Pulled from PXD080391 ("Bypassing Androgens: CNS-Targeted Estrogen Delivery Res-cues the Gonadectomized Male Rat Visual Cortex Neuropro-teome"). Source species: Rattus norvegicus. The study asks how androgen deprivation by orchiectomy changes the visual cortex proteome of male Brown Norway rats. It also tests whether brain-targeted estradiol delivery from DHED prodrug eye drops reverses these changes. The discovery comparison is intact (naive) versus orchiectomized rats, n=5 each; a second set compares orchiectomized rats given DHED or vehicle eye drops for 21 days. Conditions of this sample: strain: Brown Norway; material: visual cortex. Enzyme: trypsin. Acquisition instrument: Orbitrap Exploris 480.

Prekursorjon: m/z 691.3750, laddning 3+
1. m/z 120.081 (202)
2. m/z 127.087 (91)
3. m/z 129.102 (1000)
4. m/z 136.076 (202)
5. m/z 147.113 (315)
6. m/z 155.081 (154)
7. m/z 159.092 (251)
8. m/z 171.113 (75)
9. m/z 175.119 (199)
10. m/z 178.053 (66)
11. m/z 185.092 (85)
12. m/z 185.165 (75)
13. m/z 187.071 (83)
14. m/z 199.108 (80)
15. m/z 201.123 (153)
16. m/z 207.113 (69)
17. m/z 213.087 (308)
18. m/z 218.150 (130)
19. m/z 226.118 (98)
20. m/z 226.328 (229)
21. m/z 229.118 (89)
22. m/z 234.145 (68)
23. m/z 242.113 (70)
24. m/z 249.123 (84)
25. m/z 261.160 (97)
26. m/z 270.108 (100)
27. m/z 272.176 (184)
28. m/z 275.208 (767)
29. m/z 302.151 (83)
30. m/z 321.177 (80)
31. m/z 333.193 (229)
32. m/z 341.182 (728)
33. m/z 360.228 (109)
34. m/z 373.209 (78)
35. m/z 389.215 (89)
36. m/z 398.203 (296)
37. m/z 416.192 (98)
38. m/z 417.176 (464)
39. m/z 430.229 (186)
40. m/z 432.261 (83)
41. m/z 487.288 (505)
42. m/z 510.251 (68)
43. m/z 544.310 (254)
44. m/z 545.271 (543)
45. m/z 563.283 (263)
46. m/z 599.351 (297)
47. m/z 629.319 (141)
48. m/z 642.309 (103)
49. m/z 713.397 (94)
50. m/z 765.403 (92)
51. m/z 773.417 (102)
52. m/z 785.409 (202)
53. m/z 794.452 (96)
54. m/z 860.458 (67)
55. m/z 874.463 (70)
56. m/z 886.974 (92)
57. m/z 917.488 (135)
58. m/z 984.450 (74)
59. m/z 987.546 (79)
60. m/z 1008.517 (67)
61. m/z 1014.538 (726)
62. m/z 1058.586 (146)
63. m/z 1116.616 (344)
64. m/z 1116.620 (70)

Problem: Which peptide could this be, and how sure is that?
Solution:
1) KKSQSVDITAPGFNPLGGAGK (confidence 0.98)

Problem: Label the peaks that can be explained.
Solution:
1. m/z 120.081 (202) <imm(F)>
2. m/z 127.087 (91) <unknown>
3. m/z 129.102 (1000) <b2^2>
4. m/z 136.076 (202) <unknown>
5. m/z 147.113 (315) <y1>
6. m/z 155.081 (154) <unknown>
7. m/z 159.092 (251) <unknown>
8. m/z 171.113 (75) <unknown>
9. m/z 175.119 (199) <unknown>
10. m/z 178.053 (66) <unknown>
11. m/z 185.092 (85) <unknown>
12. m/z 185.165 (75) <unknown>
13. m/z 187.071 (83) <unknown>
14. m/z 199.108 (80) <unknown>
15. m/z 201.123 (153) <unknown>
16. m/z 207.113 (69) <unknown>
17. m/z 213.087 (308) <unknown>
18. m/z 218.150 (130) <unknown>
19. m/z 226.118 (98) <internal APG>
20. m/z 226.328 (229) <unknown>
21. m/z 229.118 (89) <unknown>
22. m/z 234.145 (68) <unknown>
23. m/z 242.113 (70) <unknown>
24. m/z 249.123 (84) <unknown>
25. m/z 261.160 (97) <unknown>
26. m/z 270.108 (100) <unknown>
27. m/z 272.176 (184) <unknown>
28. m/z 275.208 (767) <unknown>
29. m/z 302.151 (83) <internal PGF>
30. m/z 321.177 (80) <unknown>
31. m/z 333.193 (229) <unknown>
32. m/z 341.182 (728) <unknown>
33. m/z 360.228 (109) <unknown>
34. m/z 373.209 (78) <unknown>
35. m/z 389.215 (89) <y5>
36. m/z 398.203 (296) <unknown>
37. m/z 416.192 (98) <internal PGFN>
38. m/z 417.176 (464) <unknown>
39. m/z 430.229 (186) <unknown>
40. m/z 432.261 (83) <unknown>
41. m/z 487.288 (505) <unknown>
42. m/z 510.251 (68) <unknown>
43. m/z 544.310 (254) <unknown>
44. m/z 545.271 (543) <unknown>
45. m/z 563.283 (263) <unknown>
46. m/z 599.351 (297) <y7>
47. m/z 629.319 (141) <unknown>
48. m/z 642.309 (103) <unknown>
49. m/z 713.397 (94) <y8>
50. m/z 765.403 (92) <unknown>
51. m/z 773.417 (102) <b7>
52. m/z 785.409 (202) <unknown>
53. m/z 794.452 (96) <unknown>
54. m/z 860.458 (67) <y9>
55. m/z 874.463 (70) <unknown>
56. m/z 886.974 (92) <unknown>
57. m/z 917.488 (135) <y10>
58. m/z 984.450 (74) <unknown>
59. m/z 987.546 (79) <b9>
60. m/z 1008.517 (67) <unknown>
61. m/z 1014.538 (726) <y11>
62. m/z 1058.586 (146) <b10>
63. m/z 1116.616 (344) <unknown>
64. m/z 1116.620 (70) <unknown>

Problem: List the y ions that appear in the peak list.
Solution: y1, y5, y7, y8, y9, y10 and y11.

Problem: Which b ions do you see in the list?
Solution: b2, b7, b9 and b10.

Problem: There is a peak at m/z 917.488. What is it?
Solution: The annotation at m/z 917.488 is y10, which stands for the last 10 residues (GFNPLGGAGK), charge 1+.

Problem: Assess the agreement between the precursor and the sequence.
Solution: We calculate m/z 691.3760, so the error is -1.5 ppm.